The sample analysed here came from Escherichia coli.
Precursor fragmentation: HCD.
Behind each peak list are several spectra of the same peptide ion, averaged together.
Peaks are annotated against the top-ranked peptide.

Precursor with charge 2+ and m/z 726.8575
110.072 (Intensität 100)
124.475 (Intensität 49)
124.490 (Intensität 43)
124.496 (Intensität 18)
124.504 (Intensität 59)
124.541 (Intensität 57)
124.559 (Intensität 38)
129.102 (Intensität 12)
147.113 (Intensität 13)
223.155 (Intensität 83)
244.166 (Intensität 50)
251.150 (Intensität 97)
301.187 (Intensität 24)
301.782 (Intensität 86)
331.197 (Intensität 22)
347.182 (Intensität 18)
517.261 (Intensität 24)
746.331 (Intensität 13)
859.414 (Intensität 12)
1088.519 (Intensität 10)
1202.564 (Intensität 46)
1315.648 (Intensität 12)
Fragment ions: 110.072: imm. H; 129.102: y1-H2O; 147.113: y1; 223.155: a2; 244.166: y2; 251.150: b2; 331.197: y3; 347.182: b3-H2O; 517.261: y5; 746.331: y7; 859.414: y8; 1088.519: y10; 1202.564: y11; 1315.648: y12
Rank 1: HLNTQLNN(deam)GESPK, high; or HLNTQLN(deam)NGESPK, very low
Elemental formula: C60H97N19O23; Calculated monoisotopic mass: 1451.7005 Da; Backbone bonds with an ion: 9 of 12; Order taken from the database: T4-Q5, N7-N8, G9-E10